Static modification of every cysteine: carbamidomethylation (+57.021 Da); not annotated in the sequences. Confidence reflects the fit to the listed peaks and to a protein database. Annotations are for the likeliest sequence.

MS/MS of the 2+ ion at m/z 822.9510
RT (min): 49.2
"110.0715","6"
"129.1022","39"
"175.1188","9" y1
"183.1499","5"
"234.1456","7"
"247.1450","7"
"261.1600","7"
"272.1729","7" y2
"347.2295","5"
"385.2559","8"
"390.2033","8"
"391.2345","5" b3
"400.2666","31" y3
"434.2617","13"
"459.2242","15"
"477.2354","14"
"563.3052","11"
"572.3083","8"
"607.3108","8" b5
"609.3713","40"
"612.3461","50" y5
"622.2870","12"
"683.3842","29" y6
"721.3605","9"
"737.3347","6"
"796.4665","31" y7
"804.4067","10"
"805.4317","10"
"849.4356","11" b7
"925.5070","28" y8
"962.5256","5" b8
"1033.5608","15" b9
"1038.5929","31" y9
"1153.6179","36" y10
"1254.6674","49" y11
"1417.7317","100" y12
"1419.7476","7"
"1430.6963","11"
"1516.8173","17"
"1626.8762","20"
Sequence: KVYTDLELAPDKPR (99%)
Modified residues: none | Explained intensity: 60% | Bond coverage: 11 of 13 | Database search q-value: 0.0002 | Measured neutral mass: 1643.887 Da | Order not fixed by the main ion series: K1-V2, P10-D11

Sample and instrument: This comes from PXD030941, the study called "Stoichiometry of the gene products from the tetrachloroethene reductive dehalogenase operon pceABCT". Digestion protease: trypsin. Instrument = Orbitrap Exploris 480.